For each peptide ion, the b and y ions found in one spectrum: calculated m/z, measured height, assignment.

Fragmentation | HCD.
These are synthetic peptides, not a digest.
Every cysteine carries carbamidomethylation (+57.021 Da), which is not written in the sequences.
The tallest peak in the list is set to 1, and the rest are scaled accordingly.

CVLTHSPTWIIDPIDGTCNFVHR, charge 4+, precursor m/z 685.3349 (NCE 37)
175.119/0.53(y1) 260.106/0.22(b2) 312.178/0.44(y2) 373.190/0.04(b3) 411.246/0.23(y3)
416.698/0.03(y6(2+)) 439.212/0.16(y11(3+)) 448.718/0.03(b8(2+)) 467.222/0.03(y7(2+)) 474.238/0.10(b4)
495.732/0.12(y8(2+)) 541.758/0.04(b9(2+)) 553.246/0.18(y9(2+)) 558.315/0.19(y4) 609.788/0.04(y10(2+))
611.297/0.17(b5) 658.314/0.56(y11(2+)) 672.358/0.20(y5) 698.329/0.47(b6) 715.828/0.11(y12(2+))
795.382/0.04(b7) 832.388/0.35(y6) 896.429/0.44(b8) 933.436/0.19(y7) 972.475/0.03(y16(2+))
990.457/0.78(y8) 1064.518/0.13(y18(2+)) 1082.509/0.27(b9) 1105.484/1.00(y9) 1195.593/0.10(b10)
1218.568/0.17(y10) 1315.621/0.16(y11)

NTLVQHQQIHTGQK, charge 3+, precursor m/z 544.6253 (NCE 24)
147.113/0.04(y1) 216.098/0.28(b2) 285.653/0.02(y5(2+)) 329.182/0.10(b3) 332.193/0.02(y3)
342.195/0.02(y6(2+)) 411.217/0.01(b7(2+)) 428.250/0.04(b4) 433.241/0.04(y4) 470.254/0.03(y8(2+))
475.246/0.02(b8(2+)) 531.788/0.01(b9(2+)) 538.783/0.14(y9(2+)) 556.309/0.01(b5) 570.299/0.06(y5)
600.318/0.01(b10(2+)) 602.813/0.20(y10(2+)) 652.347/0.59(y11(2+)) 679.352/0.03(b12(2+)) 683.383/0.03(y6)
693.368/0.01(b6) 708.889/1.00(y12(2+)) 743.381/0.04(b13(2+)) 759.413/0.11(y13(2+)) 811.442/0.02(y7)
939.501/0.02(y8) 949.485/0.01(b8) 1076.560/0.01(y9)

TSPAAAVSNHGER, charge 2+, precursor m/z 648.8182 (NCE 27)
175.119/0.02(y1) 189.087/0.03(b2) 357.177/0.03(b4) 361.183/0.01(y3) 428.214/0.04(b5)
470.733/0.02(y9(2+)) 499.251/0.03(b6) 506.252/0.02(y10(2+)) 554.778/1.00(y11(2+)) 598.294/0.08(y12(2+))
612.285/0.03(y5) 699.317/0.12(y6) 798.385/0.10(y7) 799.394/0.03(b9) 869.422/0.12(y8)
940.460/0.07(y9) 1108.549/0.05(y11)

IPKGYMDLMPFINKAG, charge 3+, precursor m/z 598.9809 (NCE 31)
147.076/0.04(y2) 211.144/0.03(b2) 275.171/0.06(y3) 325.187/0.01(y6(2+)) 339.239/0.01(b3)
373.713/1.00(y7(2+)) 389.214/0.15(y4) 396.261/0.01(b4) 403.199/0.09(b7(2+)) 439.234/0.05(y8(2+))
459.741/0.08(b8(2+)) 502.298/0.20(y5) 525.262/0.01(b9(2+)) 559.324/0.02(b5) 649.367/0.16(y6)
690.364/0.04(b6) 746.420/0.72(y7) 805.391/0.29(b7) 841.426/0.01(y15(2+)) 860.452/0.01(b15(2+))
877.460/0.02(y8) 918.475/0.45(b8) 1049.516/0.20(b9)

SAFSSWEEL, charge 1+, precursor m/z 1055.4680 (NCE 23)
261.145/0.04(y2) 306.145/0.08(b3) 390.187/0.07(y3) 393.177/0.10(b4) 480.209/0.13(b5)
576.266/0.42(y4) 663.298/0.19(y5) 666.288/0.45(b6) 750.330/0.24(y6) 795.331/0.81(b7)
897.399/0.26(y7) 924.373/1.00(b8)

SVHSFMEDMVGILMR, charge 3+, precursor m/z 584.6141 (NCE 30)
175.119/0.12(y1) 306.159/0.04(y2) 324.167/0.02(b3) 419.243/0.13(y3) 467.192/0.09(b8(2+))
532.328/0.09(y4) 589.349/1.00(y5) 688.417/0.28(y6) 689.308/0.05(b6) 933.377/0.50(b8)
1064.418/0.19(b9)

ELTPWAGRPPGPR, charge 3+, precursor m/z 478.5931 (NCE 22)
243.134/0.09(b2) 344.182/0.03(b3) 368.714/0.14(y7(2+)) 404.233/0.20(y8(2+)) 497.272/0.14(y9(2+))
523.299/0.02(y5) 545.799/1.00(y10(2+)) 596.323/0.34(y11(2+)) 652.865/0.01(y12(2+))